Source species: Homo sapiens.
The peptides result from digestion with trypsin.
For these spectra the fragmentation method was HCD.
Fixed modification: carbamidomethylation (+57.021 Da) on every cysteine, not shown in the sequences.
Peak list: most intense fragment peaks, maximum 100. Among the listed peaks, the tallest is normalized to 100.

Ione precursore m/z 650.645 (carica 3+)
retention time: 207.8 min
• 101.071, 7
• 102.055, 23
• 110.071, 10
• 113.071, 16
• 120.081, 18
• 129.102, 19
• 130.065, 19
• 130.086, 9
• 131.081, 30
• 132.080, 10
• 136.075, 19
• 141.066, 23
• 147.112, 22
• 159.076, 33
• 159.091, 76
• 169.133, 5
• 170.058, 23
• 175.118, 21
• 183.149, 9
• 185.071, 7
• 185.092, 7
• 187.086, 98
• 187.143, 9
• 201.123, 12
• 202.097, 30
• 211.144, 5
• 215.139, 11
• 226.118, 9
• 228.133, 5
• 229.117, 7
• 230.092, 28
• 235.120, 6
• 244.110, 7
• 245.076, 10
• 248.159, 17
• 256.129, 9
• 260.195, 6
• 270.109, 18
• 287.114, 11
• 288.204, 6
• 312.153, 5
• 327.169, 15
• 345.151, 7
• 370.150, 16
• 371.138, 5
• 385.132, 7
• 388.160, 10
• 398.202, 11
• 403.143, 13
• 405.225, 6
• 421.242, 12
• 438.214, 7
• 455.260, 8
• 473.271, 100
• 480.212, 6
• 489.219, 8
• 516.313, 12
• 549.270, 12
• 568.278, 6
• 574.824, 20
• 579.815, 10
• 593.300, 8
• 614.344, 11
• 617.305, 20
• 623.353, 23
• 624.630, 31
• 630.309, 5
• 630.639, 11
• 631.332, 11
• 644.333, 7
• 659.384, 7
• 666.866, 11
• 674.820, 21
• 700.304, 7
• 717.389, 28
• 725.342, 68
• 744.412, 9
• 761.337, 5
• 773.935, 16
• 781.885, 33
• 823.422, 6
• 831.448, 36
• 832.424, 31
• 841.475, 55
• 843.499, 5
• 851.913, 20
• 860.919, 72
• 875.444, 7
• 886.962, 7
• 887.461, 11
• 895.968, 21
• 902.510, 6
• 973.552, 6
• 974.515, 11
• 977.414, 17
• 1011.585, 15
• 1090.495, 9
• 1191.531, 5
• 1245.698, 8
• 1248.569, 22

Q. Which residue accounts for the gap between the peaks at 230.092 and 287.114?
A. The gap comes to 57.022. The residue that fits is glycine (G), residue mass 57.021.

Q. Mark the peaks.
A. y4 at 473.271, W immonium at 159.091, y15++ at 860.919, y12++ at 725.342, y13++ at 781.885, a1 at 202.097, b1 at 230.092, y1 at 147.112, y11++ at 674.820, y15-H2O++ at 851.913, y10++ at 617.305, y1-H2O at 129.102, y2 at 248.159, b3-H2O at 370.150, y8 at 974.515, b2 at 287.114, b3 at 388.160, y1-NH3 at 130.086, y4-H2O at 455.260, y7 at 875.444, Q immonium at 101.071, y4-H2O++ at 228.133

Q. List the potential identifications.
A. (+43.01)-WGTLTDCVVMRDPQTK
Estimated probability: 99%

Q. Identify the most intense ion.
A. Ion: y4. m/z: 473.271. Corresponds to the last 4 residues (PQTK), charge 1+.

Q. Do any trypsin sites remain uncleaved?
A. Number missed: 1, directly after R11.

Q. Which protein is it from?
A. Heterogeneous nuclear ribonucleoprotein A3 (HNRNPA3, P51991), residues 58 to 73.